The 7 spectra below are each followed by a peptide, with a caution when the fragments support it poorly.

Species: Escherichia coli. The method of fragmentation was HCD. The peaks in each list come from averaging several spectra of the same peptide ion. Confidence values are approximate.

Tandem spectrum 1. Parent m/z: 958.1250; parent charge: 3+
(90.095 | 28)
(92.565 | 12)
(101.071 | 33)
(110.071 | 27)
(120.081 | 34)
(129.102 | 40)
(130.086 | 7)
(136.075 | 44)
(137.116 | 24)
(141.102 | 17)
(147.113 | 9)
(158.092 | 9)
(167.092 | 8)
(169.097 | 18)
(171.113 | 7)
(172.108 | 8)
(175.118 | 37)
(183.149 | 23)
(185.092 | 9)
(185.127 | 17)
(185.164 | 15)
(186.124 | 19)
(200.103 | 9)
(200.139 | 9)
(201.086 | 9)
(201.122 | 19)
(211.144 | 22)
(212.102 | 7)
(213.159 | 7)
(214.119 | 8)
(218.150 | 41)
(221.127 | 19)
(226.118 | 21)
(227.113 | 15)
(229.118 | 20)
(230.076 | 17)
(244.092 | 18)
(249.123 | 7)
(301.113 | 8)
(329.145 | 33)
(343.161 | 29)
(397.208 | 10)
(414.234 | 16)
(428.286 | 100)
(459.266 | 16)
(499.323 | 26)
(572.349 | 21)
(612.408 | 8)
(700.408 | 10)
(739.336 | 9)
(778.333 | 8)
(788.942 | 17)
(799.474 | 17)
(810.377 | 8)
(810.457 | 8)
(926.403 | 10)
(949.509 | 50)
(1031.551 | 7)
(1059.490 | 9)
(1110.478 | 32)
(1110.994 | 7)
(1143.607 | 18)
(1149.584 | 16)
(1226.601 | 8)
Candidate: ANFDKYAGQDIVSNASC(cam)TTNCLAPLAK
Posterior probability: 90%
Other contenders: nothing close
Modified residues: carbamidomethylation on C17 | Chemical formula: C122H194N34O42S2 | Monoisotopic mass: 2871.3531 Da | From protein: Glyceraldehyde-3-phosphate dehydrogenase A (gapA, P0A9B2) | Species: Escherichia coli
Peak identities:
(90.095 | 28) unknown
(92.565 | 12) unknown
(101.071 | 33) Imm-Q
(110.071 | 27) unknown
(120.081 | 34) Imm-F
(129.102 | 40) y1-H2O
(130.086 | 7) y1-NH3
(136.075 | 44) Imm-Y
(137.116 | 24) unknown
(141.102 | 17) unknown
(147.113 | 9) y1
(158.092 | 9) a2
(167.092 | 8) unknown
(169.097 | 18) unknown
(171.113 | 7) unknown
(172.108 | 8) unknown
(175.118 | 37) unknown
(183.149 | 23) unknown
(185.092 | 9) unknown
(185.127 | 17) unknown
(185.164 | 15) unknown
(186.124 | 19) unknown
(200.103 | 9) unknown
(200.139 | 9) y2-H2O
(201.086 | 9) unknown
(201.122 | 19) y2-NH3
(211.144 | 22) unknown
(212.102 | 7) unknown
(213.159 | 7) unknown
(214.119 | 8) unknown
(218.150 | 41) y2
(221.127 | 19) unknown
(226.118 | 21) unknown
(227.113 | 15) unknown
(229.118 | 20) unknown
(230.076 | 17) unknown
(244.092 | 18) unknown
(249.123 | 7) unknown
(301.113 | 8) internal GQD
(329.145 | 33) unknown
(343.161 | 29) unknown
(397.208 | 10) unknown
(414.234 | 16) internal IVSN
(428.286 | 100) y4
(459.266 | 16) unknown
(499.323 | 26) y5
(572.349 | 21) unknown
(612.408 | 8) y6
(700.408 | 10) unknown
(739.336 | 9) b6
(778.333 | 8) unknown
(788.942 | 17) unknown
(799.474 | 17) unknown
(810.377 | 8) b7
(810.457 | 8) unknown
(926.403 | 10) unknown
(949.509 | 50) unknown
(1031.551 | 7) y10
(1059.490 | 9) unknown
(1110.478 | 32) b10
(1110.994 | 7) unknown
(1143.607 | 18) unknown
(1149.584 | 16) unknown
(1226.601 | 8) unknown

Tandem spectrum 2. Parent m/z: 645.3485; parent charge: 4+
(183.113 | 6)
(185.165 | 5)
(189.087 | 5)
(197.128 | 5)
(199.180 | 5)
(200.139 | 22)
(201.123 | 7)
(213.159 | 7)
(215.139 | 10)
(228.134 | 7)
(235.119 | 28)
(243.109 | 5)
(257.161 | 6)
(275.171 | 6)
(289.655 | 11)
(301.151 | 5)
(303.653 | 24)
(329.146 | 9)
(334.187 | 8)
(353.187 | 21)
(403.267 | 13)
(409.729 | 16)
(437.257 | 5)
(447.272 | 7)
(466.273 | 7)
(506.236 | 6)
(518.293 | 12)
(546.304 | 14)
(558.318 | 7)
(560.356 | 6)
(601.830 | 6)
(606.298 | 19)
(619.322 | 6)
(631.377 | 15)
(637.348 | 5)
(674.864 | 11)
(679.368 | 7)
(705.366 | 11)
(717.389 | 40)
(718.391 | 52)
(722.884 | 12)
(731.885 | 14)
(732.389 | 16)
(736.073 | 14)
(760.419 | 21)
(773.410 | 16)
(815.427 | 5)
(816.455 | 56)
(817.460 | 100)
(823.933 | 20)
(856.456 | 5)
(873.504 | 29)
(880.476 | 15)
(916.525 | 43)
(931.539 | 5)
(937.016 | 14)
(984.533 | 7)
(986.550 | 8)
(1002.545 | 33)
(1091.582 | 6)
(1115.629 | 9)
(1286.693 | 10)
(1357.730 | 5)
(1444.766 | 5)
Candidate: AKGDPHVLLTTSAGN(deam)IELELDKQK
Posterior probability: 99%
Other contenders: nothing close
Modified residues: deamidation on N15 | Chemical formula: C112H188N30O39 | Monoisotopic mass: 2577.3650 Da | From protein: Peptidyl-prolyl cis-trans isomerase A (ppiA, P0AFL3) | Species: Escherichia coli
Peak identities:
(183.113 | 6) b2-NH3
(185.165 | 5) unknown
(189.087 | 5) unknown
(197.128 | 5) unknown
(199.180 | 5) unknown
(200.139 | 22) b2
(201.123 | 7) unknown
(213.159 | 7) unknown
(215.139 | 10) unknown
(228.134 | 7) unknown
(235.119 | 28) unknown
(243.109 | 5) unknown
(257.161 | 6) b3
(275.171 | 6) y2
(289.655 | 11) unknown
(301.151 | 5) internal KGD
(303.653 | 24) b6 2+
(329.146 | 9) unknown
(334.187 | 8) internal PHV
(353.187 | 21) b7 2+
(403.267 | 13) y3
(409.729 | 16) b8 2+
(437.257 | 5) y7 2+
(447.272 | 7) internal PHVL
(466.273 | 7) b9 2+
(506.236 | 6) unknown
(518.293 | 12) y4
(546.304 | 14) unknown
(558.318 | 7) y9 2+
(560.356 | 6) internal PHVLL
(601.830 | 6) b12-H2O 2+
(606.298 | 19) b6
(619.322 | 6) unknown
(631.377 | 15) y5
(637.348 | 5) b13-H2O 2+
(674.864 | 11) b14 2+
(679.368 | 7) unknown
(705.366 | 11) b7
(717.389 | 40) unknown
(718.391 | 52) unknown
(722.884 | 12) unknown
(731.885 | 14) unknown
(732.389 | 16) unknown
(736.073 | 14) unknown
(760.419 | 21) y6
(773.410 | 16) unknown
(815.427 | 5) y15-H2O 2+
(816.455 | 56) unknown
(817.460 | 100) unknown
(823.933 | 20) unknown
(856.456 | 5) unknown
(873.504 | 29) y7
(880.476 | 15) unknown
(916.525 | 43) unknown
(931.539 | 5) b9
(937.016 | 14) unknown
(984.533 | 7) y8-H2O
(986.550 | 8) unknown
(1002.545 | 33) y8
(1091.582 | 6) unknown
(1115.629 | 9) y9
(1286.693 | 10) unknown
(1357.730 | 5) unknown
(1444.766 | 5) unknown

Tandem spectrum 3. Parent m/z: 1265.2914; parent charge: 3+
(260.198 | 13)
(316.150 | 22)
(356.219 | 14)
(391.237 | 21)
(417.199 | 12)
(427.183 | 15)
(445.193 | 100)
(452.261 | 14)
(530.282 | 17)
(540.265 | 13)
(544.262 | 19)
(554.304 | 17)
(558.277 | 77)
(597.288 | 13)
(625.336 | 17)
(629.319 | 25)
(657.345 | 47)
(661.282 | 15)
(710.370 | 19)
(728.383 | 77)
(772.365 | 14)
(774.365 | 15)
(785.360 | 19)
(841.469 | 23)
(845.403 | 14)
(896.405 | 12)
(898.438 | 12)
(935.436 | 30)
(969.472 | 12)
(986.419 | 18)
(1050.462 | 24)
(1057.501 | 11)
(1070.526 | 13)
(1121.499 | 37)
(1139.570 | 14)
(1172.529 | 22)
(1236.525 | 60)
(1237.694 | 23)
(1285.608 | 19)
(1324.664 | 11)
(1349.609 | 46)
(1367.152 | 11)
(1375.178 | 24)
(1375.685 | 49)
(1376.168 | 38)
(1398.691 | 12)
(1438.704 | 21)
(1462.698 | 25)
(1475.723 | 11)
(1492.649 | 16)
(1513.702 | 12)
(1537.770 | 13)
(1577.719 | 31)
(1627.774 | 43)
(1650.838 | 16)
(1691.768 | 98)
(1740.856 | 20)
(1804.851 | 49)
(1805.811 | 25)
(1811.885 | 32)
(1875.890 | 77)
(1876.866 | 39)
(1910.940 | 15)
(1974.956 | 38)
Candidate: AAIEEM(ox)LASLPAEWC(cam)NIDILVNNAGLALGM(ox)EPAHK
Posterior probability: 90%
Other contenders: nothing close
Modified residues: oxidation on M6, carbamidomethylation on C15 and oxidation on M30 | Chemical formula: C165H265N43O53S3 | Monoisotopic mass: 3792.8525 Da | From protein: NADP-dependent 3-hydroxy acid dehydrogenase YdfG (ydfG, P39831) | Species: Escherichia coli
Peak identities:
(260.198 | 13) unknown
(316.150 | 22) unknown
(356.219 | 14) unknown
(391.237 | 21) unknown
(417.199 | 12) unknown
(427.183 | 15) unknown
(445.193 | 100) unknown
(452.261 | 14) y4
(530.282 | 17) unknown
(540.265 | 13) unknown
(544.262 | 19) unknown
(554.304 | 17) unknown
(558.277 | 77) unknown
(597.288 | 13) y12-NH3 2+
(625.336 | 17) unknown
(629.319 | 25) unknown
(657.345 | 47) unknown
(661.282 | 15) b6
(710.370 | 19) b7-CH4SO
(728.383 | 77) unknown
(772.365 | 14) unknown
(774.365 | 15) b7
(785.360 | 19) y7
(841.469 | 23) unknown
(845.403 | 14) b8
(896.405 | 12) unknown
(898.438 | 12) y8
(935.436 | 30) unknown
(969.472 | 12) y9
(986.419 | 18) unknown
(1050.462 | 24) unknown
(1057.501 | 11) unknown
(1070.526 | 13) unknown
(1121.499 | 37) unknown
(1139.570 | 14) y11
(1172.529 | 22) unknown
(1236.525 | 60) unknown
(1237.694 | 23) unknown
(1285.608 | 19) unknown
(1324.664 | 11) y13
(1349.609 | 46) unknown
(1367.152 | 11) unknown
(1375.178 | 24) y25 2+
(1375.685 | 49) y25 2+ iso1
(1376.168 | 38) y25 2+ iso2
(1398.691 | 12) unknown
(1438.704 | 21) y14
(1462.698 | 25) unknown
(1475.723 | 11) unknown
(1492.649 | 16) unknown
(1513.702 | 12) unknown
(1537.770 | 13) y15
(1577.719 | 31) unknown
(1627.774 | 43) unknown
(1650.838 | 16) y16
(1691.768 | 98) unknown
(1740.856 | 20) unknown
(1804.851 | 49) unknown
(1805.811 | 25) unknown
(1811.885 | 32) unknown
(1875.890 | 77) unknown
(1876.866 | 39) unknown
(1910.940 | 15) unknown
(1974.956 | 38) unknown

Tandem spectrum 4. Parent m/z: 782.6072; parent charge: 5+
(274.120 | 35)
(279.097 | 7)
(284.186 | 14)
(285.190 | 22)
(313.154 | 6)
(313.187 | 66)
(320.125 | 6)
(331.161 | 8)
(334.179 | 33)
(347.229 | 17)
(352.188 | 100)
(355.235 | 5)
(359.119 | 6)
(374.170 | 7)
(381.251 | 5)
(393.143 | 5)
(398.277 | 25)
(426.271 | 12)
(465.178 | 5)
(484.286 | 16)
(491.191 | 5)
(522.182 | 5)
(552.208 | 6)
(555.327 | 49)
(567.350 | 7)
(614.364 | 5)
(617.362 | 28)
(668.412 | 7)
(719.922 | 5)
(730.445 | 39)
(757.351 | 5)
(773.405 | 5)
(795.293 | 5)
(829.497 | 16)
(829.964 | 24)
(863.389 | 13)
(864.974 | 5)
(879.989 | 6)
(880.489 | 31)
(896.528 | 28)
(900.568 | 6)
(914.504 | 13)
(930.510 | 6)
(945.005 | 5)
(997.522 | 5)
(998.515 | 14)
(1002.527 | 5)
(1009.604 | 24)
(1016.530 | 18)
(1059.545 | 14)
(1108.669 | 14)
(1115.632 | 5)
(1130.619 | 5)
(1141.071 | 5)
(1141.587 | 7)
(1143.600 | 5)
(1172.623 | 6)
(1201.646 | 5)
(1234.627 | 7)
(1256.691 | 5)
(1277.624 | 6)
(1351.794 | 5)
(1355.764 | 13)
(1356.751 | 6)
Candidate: AGIALNDNFVKLVSWYDNETGYSN(deam)KVLDLIAHISK
Posterior probability: 98%
Other contenders: nothing close
Modified residues: deamidation on N24 | Chemical formula: C178H274N44O55 | Monoisotopic mass: 3907.9996 Da | From protein: Glyceraldehyde-3-phosphate dehydrogenase A (gapA, P0A9B2) | Species: Escherichia coli
Peak identities:
(274.120 | 35) internal SW
(279.097 | 7) internal YD
(284.186 | 14) unknown
(285.190 | 22) a4
(313.154 | 6) internal SN(deam)K-H2O
(313.187 | 66) b4
(320.125 | 6) unknown
(331.161 | 8) internal SN(deam)K
(334.179 | 33) unknown
(347.229 | 17) y3
(352.188 | 100) unknown
(355.235 | 5) internal GIAL
(359.119 | 6) internal DNE
(374.170 | 7) unknown
(381.251 | 5) unknown
(393.143 | 5) internal YDN
(398.277 | 25) a5
(426.271 | 12) b5
(465.178 | 5) internal WYD
(484.286 | 16) y4
(491.191 | 5) internal NDNF
(522.182 | 5) internal YDNE
(552.208 | 6) internal SWYD
(555.327 | 49) y5
(567.350 | 7) unknown
(614.364 | 5) unknown
(617.362 | 28) unknown
(668.412 | 7) y6
(719.922 | 5) y13 2+
(730.445 | 39) unknown
(757.351 | 5) unknown
(773.405 | 5) unknown
(795.293 | 5) unknown
(829.497 | 16) unknown
(829.964 | 24) y15 2+
(863.389 | 13) unknown
(864.974 | 5) unknown
(879.989 | 6) unknown
(880.489 | 31) y16 2+
(896.528 | 28) y8
(900.568 | 6) unknown
(914.504 | 13) unknown
(930.510 | 6) unknown
(945.005 | 5) y17 2+
(997.522 | 5) b10-H2O
(998.515 | 14) y26 3+
(1002.527 | 5) unknown
(1009.604 | 24) y9
(1016.530 | 18) unknown
(1059.545 | 14) y19 2+
(1108.669 | 14) y10
(1115.632 | 5) a11
(1130.619 | 5) unknown
(1141.071 | 5) y20 2+
(1141.587 | 7) y20 2+ iso1
(1143.600 | 5) b11
(1172.623 | 6) unknown
(1201.646 | 5) unknown
(1234.627 | 7) unknown
(1256.691 | 5) b12
(1277.624 | 6) y22 2+
(1351.794 | 5) y12
(1355.764 | 13) b13
(1356.751 | 6) b13 iso1

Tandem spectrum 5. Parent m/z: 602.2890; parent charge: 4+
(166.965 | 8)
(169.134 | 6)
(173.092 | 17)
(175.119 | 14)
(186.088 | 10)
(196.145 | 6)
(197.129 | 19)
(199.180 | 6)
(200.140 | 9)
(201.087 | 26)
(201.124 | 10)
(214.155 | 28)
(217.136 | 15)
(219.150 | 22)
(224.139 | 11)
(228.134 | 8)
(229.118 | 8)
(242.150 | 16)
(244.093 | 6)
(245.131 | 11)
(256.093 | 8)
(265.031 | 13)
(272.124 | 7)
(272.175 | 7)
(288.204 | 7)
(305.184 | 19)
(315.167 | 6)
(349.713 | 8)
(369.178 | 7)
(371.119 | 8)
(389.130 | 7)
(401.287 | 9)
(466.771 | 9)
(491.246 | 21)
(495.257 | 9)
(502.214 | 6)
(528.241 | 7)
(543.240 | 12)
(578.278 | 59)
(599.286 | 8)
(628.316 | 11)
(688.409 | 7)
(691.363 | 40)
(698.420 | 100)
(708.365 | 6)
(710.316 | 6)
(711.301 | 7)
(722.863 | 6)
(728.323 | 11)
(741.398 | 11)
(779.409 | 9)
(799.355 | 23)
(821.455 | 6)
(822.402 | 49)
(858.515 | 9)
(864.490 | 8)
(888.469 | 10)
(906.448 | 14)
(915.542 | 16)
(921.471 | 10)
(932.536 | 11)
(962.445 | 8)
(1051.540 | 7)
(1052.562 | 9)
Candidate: AEAGDVAN(deam)AILDGTDAVMLSGESAK
Posterior probability: 90%
Other contenders: nothing close
Modified residues: deamidation on N8 | Chemical formula: C99H164N26O41S | Monoisotopic mass: 2405.1268 Da | From protein: Pyruvate kinase I (pykF, P0AD61) | Species: Escherichia coli
Peak identities:
(166.965 | 8) unknown
(169.134 | 6) unknown
(173.092 | 17) a2
(175.119 | 14) unknown
(186.088 | 10) unknown
(196.145 | 6) unknown
(197.129 | 19) unknown
(199.180 | 6) unknown
(200.140 | 9) y2-H2O
(201.087 | 26) b2
(201.124 | 10) y2-NH3
(214.155 | 28) unknown
(217.136 | 15) unknown
(219.150 | 22) unknown
(224.139 | 11) unknown
(228.134 | 8) unknown
(229.118 | 8) unknown
(242.150 | 16) unknown
(244.093 | 6) internal AGD
(245.131 | 11) unknown
(256.093 | 8) unknown
(265.031 | 13) unknown
(272.124 | 7) b3
(272.175 | 7) unknown
(288.204 | 7) unknown
(305.184 | 19) y3
(315.167 | 6) unknown
(349.713 | 8) unknown
(369.178 | 7) unknown
(371.119 | 8) unknown
(389.130 | 7) internal DGTD
(401.287 | 9) unknown
(466.771 | 9) unknown
(491.246 | 21) y5
(495.257 | 9) unknown
(502.214 | 6) unknown
(528.241 | 7) unknown
(543.240 | 12) b6
(578.278 | 59) y6
(599.286 | 8) unknown
(628.316 | 11) unknown
(688.409 | 7) unknown
(691.363 | 40) y7
(698.420 | 100) unknown
(708.365 | 6) unknown
(710.316 | 6) unknown
(711.301 | 7) b8-H2O
(722.863 | 6) unknown
(728.323 | 11) unknown
(741.398 | 11) unknown
(779.409 | 9) unknown
(799.355 | 23) unknown
(821.455 | 6) unknown
(822.402 | 49) y8
(858.515 | 9) unknown
(864.490 | 8) unknown
(888.469 | 10) unknown
(906.448 | 14) unknown
(915.542 | 16) unknown
(921.471 | 10) y9
(932.536 | 11) unknown
(962.445 | 8) unknown
(1051.540 | 7) unknown
(1052.562 | 9) unknown

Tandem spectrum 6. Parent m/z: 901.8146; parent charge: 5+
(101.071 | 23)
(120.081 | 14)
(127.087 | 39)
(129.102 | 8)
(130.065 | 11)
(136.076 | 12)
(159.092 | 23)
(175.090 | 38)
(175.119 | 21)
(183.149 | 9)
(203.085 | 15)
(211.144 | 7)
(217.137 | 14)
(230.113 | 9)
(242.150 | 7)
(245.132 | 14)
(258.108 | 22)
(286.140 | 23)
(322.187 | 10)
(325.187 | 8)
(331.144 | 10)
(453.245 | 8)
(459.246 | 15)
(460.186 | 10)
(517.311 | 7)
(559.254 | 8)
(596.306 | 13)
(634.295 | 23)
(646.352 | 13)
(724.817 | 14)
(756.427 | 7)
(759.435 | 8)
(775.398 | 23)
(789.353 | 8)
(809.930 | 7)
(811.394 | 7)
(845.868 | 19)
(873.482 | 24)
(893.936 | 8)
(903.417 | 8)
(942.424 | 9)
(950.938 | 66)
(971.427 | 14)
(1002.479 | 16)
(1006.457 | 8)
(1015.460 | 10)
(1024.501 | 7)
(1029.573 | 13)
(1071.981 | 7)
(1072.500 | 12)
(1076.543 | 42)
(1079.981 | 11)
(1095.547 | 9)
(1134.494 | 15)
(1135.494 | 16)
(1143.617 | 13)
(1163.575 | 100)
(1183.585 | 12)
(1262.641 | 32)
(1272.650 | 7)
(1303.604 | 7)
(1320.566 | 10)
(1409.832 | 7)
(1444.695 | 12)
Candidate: AMQEVLQ(deam)QFAHVKDFVWC(cam)QEEPLNQGAWYC(cam)SQHHFR
Posterior probability: 35%
Other contenders: AMQEVLQQ(deam)FAHVKDFVWC(cam)QEEPLNQGAWYC(cam)SQHHFR (30%); AMQEVLQQFAHVKDFVWC(cam)Q(deam)EEPLNQGAWYC(cam)SQHHFR (30%)
From protein: 2-oxoglutarate dehydrogenase E1 component (sucA, P0AFG3) | Species: Escherichia coli
Peak identities, assuming the first:
(101.071 | 23) Imm-Q
(120.081 | 14) Imm-F
(127.087 | 39) unknown
(129.102 | 8) unknown
(130.065 | 11) unknown
(136.076 | 12) Imm-Y
(159.092 | 23) Imm-W
(175.090 | 38) a2
(175.119 | 21) y1
(183.149 | 9) internal PL-CO
(203.085 | 15) b2
(211.144 | 7) internal PL
(217.137 | 14) unknown
(230.113 | 9) internal QE-CO
(242.150 | 7) unknown
(245.132 | 14) unknown
(258.108 | 22) internal QE
(286.140 | 23) unknown
(322.187 | 10) y2
(325.187 | 8) internal PLN
(331.144 | 10) b3
(453.245 | 8) internal PLNQ
(459.246 | 15) y3
(460.186 | 10) b4
(517.311 | 7) unknown
(559.254 | 8) b5
(596.306 | 13) y4
(634.295 | 23) y15 3+
(646.352 | 13) unknown
(724.817 | 14) y11 2+
(756.427 | 7) unknown
(759.435 | 8) unknown
(775.398 | 23) unknown
(789.353 | 8) unknown
(809.930 | 7) unknown
(811.394 | 7) y6
(845.868 | 19) y13 2+
(873.482 | 24) unknown
(893.936 | 8) unknown
(903.417 | 8) unknown
(942.424 | 9) y15-NH3 2+
(950.938 | 66) y15 2+
(971.427 | 14) y7
(1002.479 | 16) unknown
(1006.457 | 8) y16-H2O 2+
(1015.460 | 10) y16 2+
(1024.501 | 7) unknown
(1029.573 | 13) unknown
(1071.981 | 7) unknown
(1072.500 | 12) unknown
(1076.543 | 42) unknown
(1079.981 | 11) y17 2+
(1095.547 | 9) unknown
(1134.494 | 15) y8
(1135.494 | 16) y18-NH3 2+
(1143.617 | 13) unknown
(1163.575 | 100) unknown
(1183.585 | 12) unknown
(1262.641 | 32) unknown
(1272.650 | 7) unknown
(1303.604 | 7) unknown
(1320.566 | 10) y9
(1409.832 | 7) unknown
(1444.695 | 12) unknown

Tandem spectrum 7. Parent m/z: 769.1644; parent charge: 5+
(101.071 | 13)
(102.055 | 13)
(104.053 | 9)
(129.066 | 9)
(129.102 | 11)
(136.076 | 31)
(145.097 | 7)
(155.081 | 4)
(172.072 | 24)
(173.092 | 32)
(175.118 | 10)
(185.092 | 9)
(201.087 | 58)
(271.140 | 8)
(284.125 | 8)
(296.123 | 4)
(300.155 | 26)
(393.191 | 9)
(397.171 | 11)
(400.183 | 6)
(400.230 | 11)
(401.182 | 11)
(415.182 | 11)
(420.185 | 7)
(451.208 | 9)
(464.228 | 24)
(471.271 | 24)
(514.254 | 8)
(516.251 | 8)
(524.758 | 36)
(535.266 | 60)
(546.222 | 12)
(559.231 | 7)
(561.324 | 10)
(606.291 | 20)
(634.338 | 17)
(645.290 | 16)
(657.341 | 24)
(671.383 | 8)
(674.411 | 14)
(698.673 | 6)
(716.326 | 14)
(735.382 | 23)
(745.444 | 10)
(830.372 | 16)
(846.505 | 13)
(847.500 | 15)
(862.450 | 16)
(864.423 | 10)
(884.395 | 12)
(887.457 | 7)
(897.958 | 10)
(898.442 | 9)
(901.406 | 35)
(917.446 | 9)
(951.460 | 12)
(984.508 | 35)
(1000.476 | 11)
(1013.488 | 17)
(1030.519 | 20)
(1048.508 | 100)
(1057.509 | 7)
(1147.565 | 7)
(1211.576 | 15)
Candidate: AEVMDVANAVLDGTDAVMLSAETAAGQYPSETVAAM(ox)AR
Posterior probability: 90%
Other contenders: nothing close
Modified residues: oxidation on M36 | Chemical formula: C160H261N43O60S3 | Monoisotopic mass: 3840.7856 Da | From protein: Pyruvate kinase II (pykA, P21599) | Species: Escherichia coli
Peak identities:
(101.071 | 13) Imm-Q
(102.055 | 13) Imm-E
(104.053 | 9) Imm-M
(129.066 | 9) internal AG
(129.102 | 11) unknown
(136.076 | 31) Imm-Y
(145.097 | 7) unknown
(155.081 | 4) unknown
(172.072 | 24) unknown
(173.092 | 32) a2
(175.118 | 10) y1
(185.092 | 9) internal PS
(201.087 | 58) b2
(271.140 | 8) unknown
(284.125 | 8) unknown
(296.123 | 4) unknown
(300.155 | 26) b3
(393.191 | 9) y3
(397.171 | 11) unknown
(400.183 | 6) internal DVAN
(400.230 | 11) y4-CH4SO
(401.182 | 11) unknown
(415.182 | 11) internal PSET
(420.185 | 7) internal AGQY
(451.208 | 9) unknown
(464.228 | 24) y4
(471.271 | 24) y5-CH4SO
(514.254 | 8) internal PSETV
(516.251 | 8) unknown
(524.758 | 36) y10 2+
(535.266 | 60) y5
(546.222 | 12) b5
(559.231 | 7) unknown
(561.324 | 10) unknown
(606.291 | 20) y11 2+
(634.338 | 17) y6
(645.290 | 16) b6
(657.341 | 24) unknown
(671.383 | 8) y7-CH4SO
(674.411 | 14) unknown
(698.673 | 6) unknown
(716.326 | 14) b7
(735.382 | 23) y7
(745.444 | 10) unknown
(830.372 | 16) b8
(846.505 | 13) unknown
(847.500 | 15) unknown
(862.450 | 16) unknown
(864.423 | 10) y8
(884.395 | 12) unknown
(887.457 | 7) y9-CH4SO
(897.958 | 10) unknown
(898.442 | 9) unknown
(901.406 | 35) b9
(917.446 | 9) unknown
(951.460 | 12) y9
(984.508 | 35) y10-CH4SO
(1000.476 | 11) b10
(1013.488 | 17) unknown
(1030.519 | 20) unknown
(1048.508 | 100) y10
(1057.509 | 7) unknown
(1147.565 | 7) y11-CH4SO
(1211.576 | 15) y11